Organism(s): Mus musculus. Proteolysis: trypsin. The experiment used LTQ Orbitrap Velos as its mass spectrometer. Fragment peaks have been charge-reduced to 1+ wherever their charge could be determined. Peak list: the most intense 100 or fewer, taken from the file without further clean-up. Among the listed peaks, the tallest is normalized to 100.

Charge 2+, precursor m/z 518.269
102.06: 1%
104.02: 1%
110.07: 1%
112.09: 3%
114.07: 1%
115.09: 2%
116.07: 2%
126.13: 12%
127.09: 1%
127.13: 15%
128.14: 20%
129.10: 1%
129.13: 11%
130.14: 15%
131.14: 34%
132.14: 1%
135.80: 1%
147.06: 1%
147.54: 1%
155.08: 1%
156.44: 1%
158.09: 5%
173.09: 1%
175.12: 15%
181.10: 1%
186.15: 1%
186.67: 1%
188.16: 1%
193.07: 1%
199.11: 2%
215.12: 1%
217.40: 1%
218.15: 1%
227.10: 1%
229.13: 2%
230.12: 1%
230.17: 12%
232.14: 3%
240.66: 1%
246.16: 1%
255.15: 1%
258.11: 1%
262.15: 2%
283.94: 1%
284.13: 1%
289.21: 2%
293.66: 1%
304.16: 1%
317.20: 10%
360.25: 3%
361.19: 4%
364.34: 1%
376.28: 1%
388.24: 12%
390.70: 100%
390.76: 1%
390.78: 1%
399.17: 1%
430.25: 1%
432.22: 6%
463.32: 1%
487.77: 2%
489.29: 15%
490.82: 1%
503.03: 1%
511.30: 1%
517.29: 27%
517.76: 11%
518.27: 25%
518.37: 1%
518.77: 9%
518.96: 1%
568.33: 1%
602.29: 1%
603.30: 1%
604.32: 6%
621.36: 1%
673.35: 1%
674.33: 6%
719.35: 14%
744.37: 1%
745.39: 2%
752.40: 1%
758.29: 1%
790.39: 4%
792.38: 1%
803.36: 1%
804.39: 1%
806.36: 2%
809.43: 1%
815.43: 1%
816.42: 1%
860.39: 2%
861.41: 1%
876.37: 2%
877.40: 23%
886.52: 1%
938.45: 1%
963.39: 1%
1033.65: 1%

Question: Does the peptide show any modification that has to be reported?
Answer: Yes, it has a TMT 6/10/11-plex tag on the N-terminus and deamidation on N5.

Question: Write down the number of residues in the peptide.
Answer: Peptide length = 8 residues.

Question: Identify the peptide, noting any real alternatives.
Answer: (tmt)-SATDN(deam)AAR
Certainty: almost certain, 99%

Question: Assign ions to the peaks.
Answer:
175.12: y1
246.16: y2
317.20: y3
432.22: y4
388.24: b2
489.29: b3
604.32: b4
719.35: b5
790.39: b6
861.41: b7
158.09: y1-NH3
229.13: y2-NH3
289.21: a1
360.25: a2
258.11: internal N(deam)AA
112.09: R-NH3 immonium
230.17: tag ion
126.13: reporter
127.13: reporter
128.14: reporter
129.13: reporter
130.14: reporter
131.14: reporter
132.14: reporter 13C

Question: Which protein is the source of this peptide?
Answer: NADH dehydrogenase [ubiquinone] iron-sulfur protein 8, mitochondrial (Ndufs8, Q8K3J1), residues 52 to 59.